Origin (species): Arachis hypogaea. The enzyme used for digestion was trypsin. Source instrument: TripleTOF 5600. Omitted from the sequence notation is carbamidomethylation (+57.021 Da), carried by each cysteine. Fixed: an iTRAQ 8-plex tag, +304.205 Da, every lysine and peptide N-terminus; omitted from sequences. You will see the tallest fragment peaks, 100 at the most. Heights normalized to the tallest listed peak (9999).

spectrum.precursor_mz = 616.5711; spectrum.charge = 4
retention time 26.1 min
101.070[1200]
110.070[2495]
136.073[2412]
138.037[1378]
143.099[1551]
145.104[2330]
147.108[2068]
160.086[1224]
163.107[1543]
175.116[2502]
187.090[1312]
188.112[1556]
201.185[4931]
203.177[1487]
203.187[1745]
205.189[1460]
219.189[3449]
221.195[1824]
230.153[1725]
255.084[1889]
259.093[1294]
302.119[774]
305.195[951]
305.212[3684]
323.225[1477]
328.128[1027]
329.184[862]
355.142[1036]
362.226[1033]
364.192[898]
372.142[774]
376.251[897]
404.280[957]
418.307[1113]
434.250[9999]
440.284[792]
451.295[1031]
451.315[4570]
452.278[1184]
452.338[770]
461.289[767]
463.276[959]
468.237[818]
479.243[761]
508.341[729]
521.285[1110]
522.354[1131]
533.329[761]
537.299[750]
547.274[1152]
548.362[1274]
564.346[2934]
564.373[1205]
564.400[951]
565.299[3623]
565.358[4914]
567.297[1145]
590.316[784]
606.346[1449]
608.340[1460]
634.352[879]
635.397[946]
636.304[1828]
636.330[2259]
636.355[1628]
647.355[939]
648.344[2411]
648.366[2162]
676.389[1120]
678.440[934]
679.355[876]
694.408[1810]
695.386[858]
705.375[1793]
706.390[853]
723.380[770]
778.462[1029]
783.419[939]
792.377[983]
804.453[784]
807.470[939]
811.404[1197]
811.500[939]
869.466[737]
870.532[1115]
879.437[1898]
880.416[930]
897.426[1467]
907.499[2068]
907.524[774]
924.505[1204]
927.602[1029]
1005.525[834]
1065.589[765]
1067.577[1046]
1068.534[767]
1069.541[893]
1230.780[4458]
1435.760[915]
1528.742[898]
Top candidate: EMASSSLQFNEQLENK
Assignment confidence: secure, 99%
Modified residues: only the fixed ones; Elemental formula: C91[13C]14H171N27[15N]2O36S; Share of listed intensity explained: 26%; Bond coverage: 8 of 15; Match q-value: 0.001; Measured neutral mass: 2462.255 Da; Residues the ladder does not order: L7-E11, Q12-L13
Ions assigned:
| m/z | ion |
|---|---|
| 101.07 | Imm-Q |
| 305.21 | whole tag |
| 329.18 | SLQ internal |
| 434.25 | b1 |
| 451.32 | y1 |
| 537.30 | a2 |
| 565.30 | b2 |
| 565.36 | y2 |
| 608.34 | a3 |
| 636.33 | b3 |
| 676.39 | y3-H2O |
| 694.41 | y3 |
| 792.38 | b5-H2O |
| 897.43 | b6 |
| 1435.76 | y9-H2O |
| 1528.74 | b11 |